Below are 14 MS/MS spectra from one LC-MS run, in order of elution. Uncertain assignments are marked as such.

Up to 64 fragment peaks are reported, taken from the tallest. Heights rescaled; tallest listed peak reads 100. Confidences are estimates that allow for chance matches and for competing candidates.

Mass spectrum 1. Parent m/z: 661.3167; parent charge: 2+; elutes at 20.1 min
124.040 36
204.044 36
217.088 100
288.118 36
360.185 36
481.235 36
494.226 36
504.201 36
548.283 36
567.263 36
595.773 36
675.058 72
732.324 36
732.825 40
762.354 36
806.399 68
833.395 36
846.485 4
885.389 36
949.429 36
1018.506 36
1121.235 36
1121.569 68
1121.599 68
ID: not identified

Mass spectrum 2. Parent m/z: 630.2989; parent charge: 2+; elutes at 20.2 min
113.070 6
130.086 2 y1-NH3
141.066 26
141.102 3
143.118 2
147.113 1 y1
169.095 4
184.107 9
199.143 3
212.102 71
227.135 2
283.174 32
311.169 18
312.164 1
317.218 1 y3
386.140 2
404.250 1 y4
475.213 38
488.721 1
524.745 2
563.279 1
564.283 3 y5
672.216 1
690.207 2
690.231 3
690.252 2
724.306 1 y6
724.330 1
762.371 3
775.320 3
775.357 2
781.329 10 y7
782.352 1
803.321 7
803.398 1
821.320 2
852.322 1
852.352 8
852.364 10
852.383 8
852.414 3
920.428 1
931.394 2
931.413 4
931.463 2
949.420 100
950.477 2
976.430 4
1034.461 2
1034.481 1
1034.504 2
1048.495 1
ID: GGAVPPGC[+57.0215]C[+57.0215]SGIK
Probability: 90%
Mods: carbamidomethylation on C8 and carbamidomethylation on C9 | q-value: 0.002 | Source protein: Non-specific lipid-transfer protein (LTP1, Q2QCI7)

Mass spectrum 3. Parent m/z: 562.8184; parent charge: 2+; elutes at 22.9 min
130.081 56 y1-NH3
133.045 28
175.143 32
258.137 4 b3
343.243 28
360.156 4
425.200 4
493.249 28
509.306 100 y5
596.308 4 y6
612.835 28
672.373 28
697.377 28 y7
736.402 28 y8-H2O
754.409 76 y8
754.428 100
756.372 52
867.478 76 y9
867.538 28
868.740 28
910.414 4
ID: GTVIGTSPPAPK
Probability: 90%
Mods: none | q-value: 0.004

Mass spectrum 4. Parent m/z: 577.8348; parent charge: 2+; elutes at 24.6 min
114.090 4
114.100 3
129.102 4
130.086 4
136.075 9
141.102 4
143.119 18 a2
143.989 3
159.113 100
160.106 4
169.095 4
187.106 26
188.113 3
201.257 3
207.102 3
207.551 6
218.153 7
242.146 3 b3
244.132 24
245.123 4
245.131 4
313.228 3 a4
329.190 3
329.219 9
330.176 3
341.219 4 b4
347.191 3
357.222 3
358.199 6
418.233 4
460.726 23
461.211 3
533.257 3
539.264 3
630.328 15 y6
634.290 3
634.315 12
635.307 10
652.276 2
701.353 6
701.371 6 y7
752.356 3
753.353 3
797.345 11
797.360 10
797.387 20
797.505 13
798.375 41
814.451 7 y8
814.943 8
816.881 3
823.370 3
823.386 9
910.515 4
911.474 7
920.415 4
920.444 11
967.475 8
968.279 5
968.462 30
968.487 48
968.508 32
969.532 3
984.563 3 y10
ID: AVAVIAGNANVR
Probability: 85%
Runners-up: another sequence or form (15%)
Mods: none | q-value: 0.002
Probable second peptide in the scan: SVGIYTDAEAK (2+), giving 187.11 b2 | 218.15 y2 | 244.13 b3 | 347.19 y3 | 418.23 y4 | 533.26 y5 | 797.36 y7 | 967.48 y9

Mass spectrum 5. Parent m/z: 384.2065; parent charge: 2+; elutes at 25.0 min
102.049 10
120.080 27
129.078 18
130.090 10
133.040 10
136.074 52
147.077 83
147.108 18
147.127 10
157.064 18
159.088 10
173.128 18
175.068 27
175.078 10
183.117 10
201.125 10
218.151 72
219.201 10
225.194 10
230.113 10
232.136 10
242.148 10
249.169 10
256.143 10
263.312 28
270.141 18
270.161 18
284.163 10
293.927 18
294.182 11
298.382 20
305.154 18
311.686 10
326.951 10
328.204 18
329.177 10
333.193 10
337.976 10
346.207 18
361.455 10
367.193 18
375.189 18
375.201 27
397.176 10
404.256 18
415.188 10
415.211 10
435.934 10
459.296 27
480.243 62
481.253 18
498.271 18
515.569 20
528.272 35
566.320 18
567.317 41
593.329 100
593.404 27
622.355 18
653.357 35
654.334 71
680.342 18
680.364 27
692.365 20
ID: no confident match

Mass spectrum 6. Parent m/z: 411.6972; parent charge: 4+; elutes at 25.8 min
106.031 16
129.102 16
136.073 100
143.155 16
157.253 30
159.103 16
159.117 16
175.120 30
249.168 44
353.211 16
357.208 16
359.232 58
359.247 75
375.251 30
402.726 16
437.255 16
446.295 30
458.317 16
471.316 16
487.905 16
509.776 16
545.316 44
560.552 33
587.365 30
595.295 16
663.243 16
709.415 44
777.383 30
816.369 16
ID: unknown

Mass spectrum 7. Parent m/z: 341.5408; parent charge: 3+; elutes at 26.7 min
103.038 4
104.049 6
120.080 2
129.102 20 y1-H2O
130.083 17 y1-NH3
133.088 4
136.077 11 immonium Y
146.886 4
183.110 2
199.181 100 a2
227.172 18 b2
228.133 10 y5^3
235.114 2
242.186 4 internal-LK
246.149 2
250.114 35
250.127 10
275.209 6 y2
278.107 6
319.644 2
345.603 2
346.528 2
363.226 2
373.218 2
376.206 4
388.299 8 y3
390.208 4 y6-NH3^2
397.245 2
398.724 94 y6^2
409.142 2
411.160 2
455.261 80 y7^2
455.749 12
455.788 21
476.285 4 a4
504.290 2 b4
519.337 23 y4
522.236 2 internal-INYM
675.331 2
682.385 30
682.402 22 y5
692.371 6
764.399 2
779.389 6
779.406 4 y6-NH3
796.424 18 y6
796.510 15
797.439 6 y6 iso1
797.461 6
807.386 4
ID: LINYMLKK
Probability: 95%
Mods: none | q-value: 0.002

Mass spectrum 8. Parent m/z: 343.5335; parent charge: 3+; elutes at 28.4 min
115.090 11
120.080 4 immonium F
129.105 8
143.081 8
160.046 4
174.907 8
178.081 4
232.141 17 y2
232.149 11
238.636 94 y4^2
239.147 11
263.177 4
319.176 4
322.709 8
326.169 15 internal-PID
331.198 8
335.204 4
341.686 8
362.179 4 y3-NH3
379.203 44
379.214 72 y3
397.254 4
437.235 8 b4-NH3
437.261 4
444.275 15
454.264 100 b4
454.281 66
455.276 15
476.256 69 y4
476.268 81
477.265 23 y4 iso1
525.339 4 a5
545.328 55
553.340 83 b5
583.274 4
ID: KPIDVPFGR
Probability: 65%
Runners-up: another sequence or form (35%)

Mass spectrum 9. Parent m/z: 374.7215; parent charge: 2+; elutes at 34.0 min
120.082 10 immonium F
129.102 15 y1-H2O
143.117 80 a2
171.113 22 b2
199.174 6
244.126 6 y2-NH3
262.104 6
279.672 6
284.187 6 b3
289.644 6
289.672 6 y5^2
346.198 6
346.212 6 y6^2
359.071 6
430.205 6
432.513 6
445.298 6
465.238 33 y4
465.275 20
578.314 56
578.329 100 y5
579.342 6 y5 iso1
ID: GLLGFNK
Probability: 60%
Runners-up: another sequence or form (40%)

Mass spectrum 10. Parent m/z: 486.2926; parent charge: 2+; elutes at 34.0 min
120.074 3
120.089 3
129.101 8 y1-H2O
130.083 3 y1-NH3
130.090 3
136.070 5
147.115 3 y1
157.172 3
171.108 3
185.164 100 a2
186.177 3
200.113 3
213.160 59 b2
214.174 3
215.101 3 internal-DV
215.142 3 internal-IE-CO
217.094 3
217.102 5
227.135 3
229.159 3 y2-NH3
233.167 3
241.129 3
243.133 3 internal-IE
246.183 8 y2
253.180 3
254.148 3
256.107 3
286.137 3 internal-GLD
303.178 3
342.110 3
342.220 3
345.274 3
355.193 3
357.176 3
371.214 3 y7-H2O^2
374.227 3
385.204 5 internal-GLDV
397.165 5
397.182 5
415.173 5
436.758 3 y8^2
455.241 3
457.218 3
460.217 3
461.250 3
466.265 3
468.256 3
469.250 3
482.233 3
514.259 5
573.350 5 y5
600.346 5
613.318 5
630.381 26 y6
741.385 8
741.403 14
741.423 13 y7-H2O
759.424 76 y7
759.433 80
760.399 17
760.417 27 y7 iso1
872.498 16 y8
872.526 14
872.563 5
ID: VIEGLDVVK
Probability: 90%
Mods: none | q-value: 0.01 | Source protein: Peptidyl-prolyl cis-trans isomerase (VitviT2T_027891, A0ABY9DTN9)

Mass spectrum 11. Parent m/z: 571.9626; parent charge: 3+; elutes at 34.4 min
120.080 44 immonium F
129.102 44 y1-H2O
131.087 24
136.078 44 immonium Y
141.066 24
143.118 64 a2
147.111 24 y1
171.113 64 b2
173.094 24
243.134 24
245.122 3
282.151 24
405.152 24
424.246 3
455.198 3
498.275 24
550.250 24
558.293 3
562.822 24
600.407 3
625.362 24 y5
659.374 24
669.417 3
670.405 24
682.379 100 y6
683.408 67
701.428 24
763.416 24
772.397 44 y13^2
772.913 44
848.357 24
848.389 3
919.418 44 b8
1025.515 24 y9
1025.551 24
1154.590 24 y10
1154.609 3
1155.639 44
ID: AVFNKEDDIGTYTIK
Probability: 98%
Mods: none | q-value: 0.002

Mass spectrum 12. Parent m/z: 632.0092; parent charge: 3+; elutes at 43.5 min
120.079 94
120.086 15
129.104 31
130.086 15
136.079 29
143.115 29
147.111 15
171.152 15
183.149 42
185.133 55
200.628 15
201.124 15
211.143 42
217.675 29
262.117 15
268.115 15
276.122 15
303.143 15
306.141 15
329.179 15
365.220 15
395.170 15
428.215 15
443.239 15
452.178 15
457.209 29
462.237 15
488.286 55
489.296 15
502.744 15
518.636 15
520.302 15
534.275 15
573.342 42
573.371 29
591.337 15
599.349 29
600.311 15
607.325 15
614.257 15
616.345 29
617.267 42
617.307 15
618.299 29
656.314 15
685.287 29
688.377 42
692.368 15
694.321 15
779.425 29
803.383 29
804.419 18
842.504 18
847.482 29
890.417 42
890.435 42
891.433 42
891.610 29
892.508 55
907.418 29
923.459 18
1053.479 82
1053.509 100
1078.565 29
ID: unassigned

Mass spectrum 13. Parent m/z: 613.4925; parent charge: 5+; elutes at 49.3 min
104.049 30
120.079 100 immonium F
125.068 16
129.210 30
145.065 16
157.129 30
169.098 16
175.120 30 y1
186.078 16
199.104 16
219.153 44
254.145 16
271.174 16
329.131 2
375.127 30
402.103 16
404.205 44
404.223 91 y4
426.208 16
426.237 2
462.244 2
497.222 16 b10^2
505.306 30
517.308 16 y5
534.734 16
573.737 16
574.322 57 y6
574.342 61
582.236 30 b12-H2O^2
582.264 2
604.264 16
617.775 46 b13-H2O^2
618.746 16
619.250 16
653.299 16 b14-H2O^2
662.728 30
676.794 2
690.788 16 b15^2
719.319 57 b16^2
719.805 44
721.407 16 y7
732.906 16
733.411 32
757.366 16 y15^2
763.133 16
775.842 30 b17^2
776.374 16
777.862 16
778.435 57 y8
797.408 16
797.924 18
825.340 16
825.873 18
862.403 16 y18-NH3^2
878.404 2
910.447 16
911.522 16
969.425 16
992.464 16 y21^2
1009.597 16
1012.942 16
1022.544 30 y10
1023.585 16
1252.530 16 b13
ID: DSEGHGTHTASTAAGGLVSM[+15.9949]ASLMGFGLGTAR
Probability: 75%
Runners-up: DSEGHGTHTASTAAGGLVSMASLM[+15.9949]GFGLGTAR (10%)
Too few site-determining ions to place the modification firmly.

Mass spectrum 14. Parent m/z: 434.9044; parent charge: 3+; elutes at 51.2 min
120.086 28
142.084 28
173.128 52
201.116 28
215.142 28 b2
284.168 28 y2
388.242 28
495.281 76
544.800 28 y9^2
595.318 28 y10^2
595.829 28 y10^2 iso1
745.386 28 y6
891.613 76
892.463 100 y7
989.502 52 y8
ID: ITVPFGAWFHK
Probability: 98%
Mods: none | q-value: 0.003 | Source protein: Carboxypeptidase (VitviT2T_027985, A0ABY9DS94)

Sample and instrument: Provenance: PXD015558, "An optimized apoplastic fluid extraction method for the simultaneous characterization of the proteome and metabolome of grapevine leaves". Sampled organism(s): Vitis vinifera. The proteins underwent trypsin digestion. MS used: TripleTOF 6600.